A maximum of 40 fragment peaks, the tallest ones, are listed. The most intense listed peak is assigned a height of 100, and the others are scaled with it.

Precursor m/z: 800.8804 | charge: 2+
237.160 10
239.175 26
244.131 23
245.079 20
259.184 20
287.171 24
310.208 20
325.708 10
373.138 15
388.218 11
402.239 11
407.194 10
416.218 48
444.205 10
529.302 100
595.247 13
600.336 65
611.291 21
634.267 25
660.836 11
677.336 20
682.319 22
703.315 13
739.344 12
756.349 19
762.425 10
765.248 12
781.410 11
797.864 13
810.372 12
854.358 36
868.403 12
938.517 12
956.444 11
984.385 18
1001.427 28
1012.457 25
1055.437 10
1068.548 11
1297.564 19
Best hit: (+26)-IFELAFGYDKQED
Probability correct: 0.90
Mods: an acetaldehyde adduct on the N-terminus | Precursor error: +0.3 ppm | Intensity explained: 59% | Bonds covered: 6 of 12
Fragment assignments: 529.302 b4, 600.336 b5, 416.218 b3, 854.358 y7, 1001.427 y8, 634.267 y5, 287.171 b2, 244.131 internal-DK, 245.079 y2-H2O, 259.184 a2, 1297.564 y11-NH3, 984.385 y8-NH3, 373.138 y3-H2O, 388.218 a3, 660.836 b11-H2O²⁺, 407.194 internal-YDK, 1055.437 y9-NH3

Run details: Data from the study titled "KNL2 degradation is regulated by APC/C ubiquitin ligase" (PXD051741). The sample is from Arabidopsis thaliana. The study asks how the kinetochore protein KNL2 is degraded in Arabidopsis and tests the role of the APC/C ubiquitin ligase. Tagged KNL2 was affinity-purified from Arabidopsis suspension cells, and the co-purified proteins were identified by gel-based LC-MS/MS to find interaction partners, including ubiquitin-pathway proteins. Sample conditions: extract: IgG bead affinity purification, in-gel tryptic digest. Digest: trypsin. Mass spectrometer: maXis.